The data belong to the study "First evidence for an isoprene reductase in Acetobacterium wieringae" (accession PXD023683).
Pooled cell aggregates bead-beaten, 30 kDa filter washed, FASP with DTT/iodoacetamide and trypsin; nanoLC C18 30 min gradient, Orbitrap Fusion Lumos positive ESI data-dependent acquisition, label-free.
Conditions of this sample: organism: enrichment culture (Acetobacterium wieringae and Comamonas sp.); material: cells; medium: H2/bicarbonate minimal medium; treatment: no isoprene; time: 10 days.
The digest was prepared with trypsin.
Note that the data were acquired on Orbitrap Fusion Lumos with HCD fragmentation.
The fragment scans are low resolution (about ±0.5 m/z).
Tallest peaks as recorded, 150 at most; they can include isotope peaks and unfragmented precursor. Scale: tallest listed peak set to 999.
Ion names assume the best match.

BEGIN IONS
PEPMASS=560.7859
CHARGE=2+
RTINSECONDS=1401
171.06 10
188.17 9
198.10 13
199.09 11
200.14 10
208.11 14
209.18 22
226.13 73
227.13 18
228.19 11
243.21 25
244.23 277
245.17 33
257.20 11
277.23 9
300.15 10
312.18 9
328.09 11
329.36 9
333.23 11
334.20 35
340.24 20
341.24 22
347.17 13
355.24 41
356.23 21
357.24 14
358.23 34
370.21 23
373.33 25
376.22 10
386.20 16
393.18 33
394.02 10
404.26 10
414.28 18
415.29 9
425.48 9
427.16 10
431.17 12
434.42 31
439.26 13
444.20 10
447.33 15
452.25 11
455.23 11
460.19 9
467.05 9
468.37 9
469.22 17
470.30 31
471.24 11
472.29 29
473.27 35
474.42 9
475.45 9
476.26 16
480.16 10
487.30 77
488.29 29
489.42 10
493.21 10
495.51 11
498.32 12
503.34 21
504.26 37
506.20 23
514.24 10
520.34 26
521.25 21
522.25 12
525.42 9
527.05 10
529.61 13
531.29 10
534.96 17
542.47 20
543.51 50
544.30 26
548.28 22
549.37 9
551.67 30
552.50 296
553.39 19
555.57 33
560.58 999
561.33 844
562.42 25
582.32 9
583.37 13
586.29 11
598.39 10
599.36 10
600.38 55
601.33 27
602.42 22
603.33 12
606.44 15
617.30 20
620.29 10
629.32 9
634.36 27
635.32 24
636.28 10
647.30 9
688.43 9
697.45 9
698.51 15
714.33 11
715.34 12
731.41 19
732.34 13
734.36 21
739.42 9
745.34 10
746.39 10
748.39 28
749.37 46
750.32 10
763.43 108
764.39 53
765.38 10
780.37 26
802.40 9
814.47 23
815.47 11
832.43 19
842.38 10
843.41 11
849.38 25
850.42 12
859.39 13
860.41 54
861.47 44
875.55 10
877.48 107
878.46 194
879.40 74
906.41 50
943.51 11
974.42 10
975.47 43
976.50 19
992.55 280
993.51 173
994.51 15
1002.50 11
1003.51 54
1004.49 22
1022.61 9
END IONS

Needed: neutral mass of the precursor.
Neutral mass: 1119.557 Da; formula: (m/z − 1.00728) × 2.

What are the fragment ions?
226.13	b2-NH3
243.21	b2
244.23	y2
340.24	b3-H2O
341.24	b3-NH3
355.24	y3-H2O
358.23	b3
373.33	y3
470.30	y4-NH3
471.24	y4-NH3 isotope
487.30	y4
488.29	y4 isotope
504.26	b4-NH3
582.32	y5-H2O
583.37	y5-NH3
600.38	y5
601.33	y5 isotope
617.30	b5-NH3
634.36	b5
731.41	b6-NH3
746.39	y6-NH3
748.39	b6
763.43	y6
764.39	y6 isotope
859.39	b7-H2O
877.48	b7
878.46	y7
879.40	y7 isotope
975.47	y8-NH3
976.50	y8-NH3 isotope
992.55	y8
993.51	y8 isotope

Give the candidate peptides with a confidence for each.
KNDYINEPK
Confidence in the match: 99%

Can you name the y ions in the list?
y2, y3, y4, y5, y6, y7 and y8.

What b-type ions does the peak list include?
b2, b3, b5, b6 and b7.

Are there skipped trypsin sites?
1 (after K1).

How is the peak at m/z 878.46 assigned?
Peak at m/z 878.46, assigned y7: the last 7 residues (DYINEPK), charge 1+.